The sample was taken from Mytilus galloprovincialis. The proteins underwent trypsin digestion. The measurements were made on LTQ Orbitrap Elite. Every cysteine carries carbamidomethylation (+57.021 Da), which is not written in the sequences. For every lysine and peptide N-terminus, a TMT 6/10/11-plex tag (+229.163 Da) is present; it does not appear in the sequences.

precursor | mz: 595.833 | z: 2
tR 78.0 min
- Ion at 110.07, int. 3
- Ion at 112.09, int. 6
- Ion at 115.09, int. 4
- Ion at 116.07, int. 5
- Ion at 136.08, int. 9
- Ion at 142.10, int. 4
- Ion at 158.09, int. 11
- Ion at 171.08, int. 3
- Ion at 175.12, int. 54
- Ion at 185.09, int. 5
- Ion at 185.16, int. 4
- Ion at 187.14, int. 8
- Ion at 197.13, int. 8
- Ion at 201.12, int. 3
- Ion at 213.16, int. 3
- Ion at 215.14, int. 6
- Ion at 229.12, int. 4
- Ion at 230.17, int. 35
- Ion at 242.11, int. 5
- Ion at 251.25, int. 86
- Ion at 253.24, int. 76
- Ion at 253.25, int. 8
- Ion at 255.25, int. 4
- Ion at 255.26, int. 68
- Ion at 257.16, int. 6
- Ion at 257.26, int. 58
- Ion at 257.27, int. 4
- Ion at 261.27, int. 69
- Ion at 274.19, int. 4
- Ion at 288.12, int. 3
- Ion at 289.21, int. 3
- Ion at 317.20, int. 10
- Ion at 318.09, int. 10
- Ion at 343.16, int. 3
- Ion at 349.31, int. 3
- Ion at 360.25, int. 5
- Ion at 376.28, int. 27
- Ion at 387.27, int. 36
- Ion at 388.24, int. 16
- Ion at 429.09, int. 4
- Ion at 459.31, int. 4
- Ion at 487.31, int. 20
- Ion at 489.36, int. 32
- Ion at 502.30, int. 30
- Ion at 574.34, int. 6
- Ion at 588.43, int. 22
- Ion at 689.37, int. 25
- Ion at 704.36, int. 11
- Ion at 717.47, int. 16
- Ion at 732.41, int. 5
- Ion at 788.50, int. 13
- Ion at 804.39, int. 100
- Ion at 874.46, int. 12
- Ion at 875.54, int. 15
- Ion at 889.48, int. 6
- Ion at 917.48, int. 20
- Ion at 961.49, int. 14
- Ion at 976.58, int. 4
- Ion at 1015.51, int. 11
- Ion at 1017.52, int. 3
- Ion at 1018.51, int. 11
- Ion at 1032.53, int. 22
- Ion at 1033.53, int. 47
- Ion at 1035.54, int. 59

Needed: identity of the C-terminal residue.
Arginine, symbol R.

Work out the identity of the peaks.
175.12 -> y1 | 274.19 -> y2 | 387.27 -> y3 | 502.30 -> y4 | 704.36 -> y6 | 874.46 -> y8 | 317.20 -> b1 | 388.24 -> b2 | 487.31 -> b3 | 574.34 -> b4 | 689.37 -> b5 | 804.39 -> b6 | 917.48 -> b7 | 158.09 -> y1-NH3 | 257.16 -> y2-NH3 | 289.21 -> a1 | 360.25 -> a2 | 459.31 -> a3 | 889.48 -> a7 | 318.09 -> int SDD | 112.09 -> immonium R-NH3 | 230.17 -> cleaved tag

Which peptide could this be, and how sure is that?
1. SAVSDDLVR (0.99)

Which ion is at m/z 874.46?
m/z 874.46 is labelled y8, which refers to the last 8 residues (AVSDDLVR), charge 1+.

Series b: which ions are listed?
b1, b2, b3, b4, b5, b6 and b7.

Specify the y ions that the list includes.
y1, y2, y3, y4, y6 and y8.